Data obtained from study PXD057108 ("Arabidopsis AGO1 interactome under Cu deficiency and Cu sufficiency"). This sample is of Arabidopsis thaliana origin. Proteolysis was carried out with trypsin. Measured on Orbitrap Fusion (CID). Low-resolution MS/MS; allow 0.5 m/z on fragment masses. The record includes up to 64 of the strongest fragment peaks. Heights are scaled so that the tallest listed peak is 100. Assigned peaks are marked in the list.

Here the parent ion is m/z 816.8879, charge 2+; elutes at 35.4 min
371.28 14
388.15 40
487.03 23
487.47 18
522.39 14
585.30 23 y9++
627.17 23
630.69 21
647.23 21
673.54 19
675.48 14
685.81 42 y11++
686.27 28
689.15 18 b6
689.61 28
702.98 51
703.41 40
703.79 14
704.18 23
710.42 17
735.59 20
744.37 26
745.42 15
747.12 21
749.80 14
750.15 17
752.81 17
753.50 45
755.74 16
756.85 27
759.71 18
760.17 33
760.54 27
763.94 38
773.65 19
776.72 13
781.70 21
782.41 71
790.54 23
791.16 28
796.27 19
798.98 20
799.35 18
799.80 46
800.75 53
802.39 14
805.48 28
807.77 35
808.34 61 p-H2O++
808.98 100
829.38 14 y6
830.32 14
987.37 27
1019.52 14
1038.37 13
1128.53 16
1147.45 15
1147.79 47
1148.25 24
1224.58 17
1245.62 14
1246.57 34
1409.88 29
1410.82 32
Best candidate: FDSNPKDFRDTYK (confidence 0.90)
Elemental formula: C73H105N19O24
Calculated mass: 1631.7580 Da
Matched intensity: 9%
Cleavages seen: 4 of 12
Residues whose order the peaks leave open: F1-D2, S3-N4, P5-K6, F8-K13